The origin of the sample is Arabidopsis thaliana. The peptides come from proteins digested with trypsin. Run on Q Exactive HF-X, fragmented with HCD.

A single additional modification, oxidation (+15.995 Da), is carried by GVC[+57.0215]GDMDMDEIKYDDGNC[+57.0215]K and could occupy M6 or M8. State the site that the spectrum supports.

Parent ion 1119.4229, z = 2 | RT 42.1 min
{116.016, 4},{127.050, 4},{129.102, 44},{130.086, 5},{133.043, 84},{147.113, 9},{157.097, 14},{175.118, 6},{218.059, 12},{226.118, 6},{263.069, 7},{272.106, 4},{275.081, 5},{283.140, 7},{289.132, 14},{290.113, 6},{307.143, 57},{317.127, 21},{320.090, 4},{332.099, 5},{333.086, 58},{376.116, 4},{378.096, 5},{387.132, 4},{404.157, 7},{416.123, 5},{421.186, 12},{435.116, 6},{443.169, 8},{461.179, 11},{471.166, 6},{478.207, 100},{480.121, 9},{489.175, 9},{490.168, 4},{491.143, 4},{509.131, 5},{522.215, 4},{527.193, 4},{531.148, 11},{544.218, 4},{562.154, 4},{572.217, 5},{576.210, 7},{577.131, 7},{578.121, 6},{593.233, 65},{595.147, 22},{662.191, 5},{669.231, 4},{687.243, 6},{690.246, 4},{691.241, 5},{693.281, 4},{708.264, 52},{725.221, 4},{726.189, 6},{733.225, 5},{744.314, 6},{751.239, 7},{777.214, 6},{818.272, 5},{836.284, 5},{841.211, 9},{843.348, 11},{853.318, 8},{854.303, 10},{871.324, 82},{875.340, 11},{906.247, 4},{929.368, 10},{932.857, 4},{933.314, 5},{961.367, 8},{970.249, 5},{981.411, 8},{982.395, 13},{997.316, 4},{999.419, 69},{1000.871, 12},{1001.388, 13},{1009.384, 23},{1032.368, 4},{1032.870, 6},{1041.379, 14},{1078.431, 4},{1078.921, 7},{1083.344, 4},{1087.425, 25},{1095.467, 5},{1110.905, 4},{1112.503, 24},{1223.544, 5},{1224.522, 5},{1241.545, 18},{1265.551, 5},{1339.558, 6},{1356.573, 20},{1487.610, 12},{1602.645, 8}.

M6 carries the modification: GVC[+57.0215]GDM[+15.9949]DMDEIKYDDGNC[+57.0215]K. The ion evidence from b7 at 751.239, y12 at 1487.610 and y13 at 1602.645 matches a modified M6 and not a modification on M8.

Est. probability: 99%
Assignments:
129.10 → a2
130.09 → y1-NH3
133.04 → immonium C(cam)
147.11 → y1
157.10 → b2
218.06 → int(C[+57.0215]G)
263.07 → int(DM[+15.9949])
275.08 → int(NC[+57.0215])
289.13 → a3
290.11 → y2-NH3
307.14 → y2
317.13 → b3
320.09 → int(GDM[+15.9949])
333.09 → int(C[+57.0215]GD)
376.12 → int(MDE)
378.10 → int(DM[+15.9949]D)
404.16 → y3-NH3
421.19 → y3
435.12 → int(GDM[+15.9949]D)
461.18 → y4-NH3
471.17 → b5-H2O
478.21 → y4
480.12 → int(C[+57.0215]GDM[+15.9949])
489.18 → b5
491.14 → int(DMDE)
572.22 → b6-CH4SO
576.21 → y5-NH3
593.23 → y5
687.24 → b7-CH4SO
690.25 → y6-H2O
708.26 → y6
733.23 → b7-H2O
744.31 → y12 2+
751.24 → b7
843.35 → y14-CH4SO 2+
853.32 → y7-H2O
854.30 → y7-NH3
871.32 → y7
875.34 → y14 2+
929.37 → y16-CH4SO 2+
932.86 → y15 2+
961.37 → y16 2+
981.41 → y8-H2O
982.40 → y8-NH3
999.42 → y8
1009.38 → y17-CH4SO 2+
1032.37 → y17-H2O 2+
1032.87 → y17-NH3 2+
1041.38 → y17 2+
1087.43 → precursor-CH4SO 2+
1095.47 → y9-NH3
1110.91 → precursor-NH3 2+
1112.50 → y9
1223.54 → y10-H2O
1224.52 → y10-NH3
1241.55 → y10
1356.57 → y11
1487.61 → y12
1602.65 → y13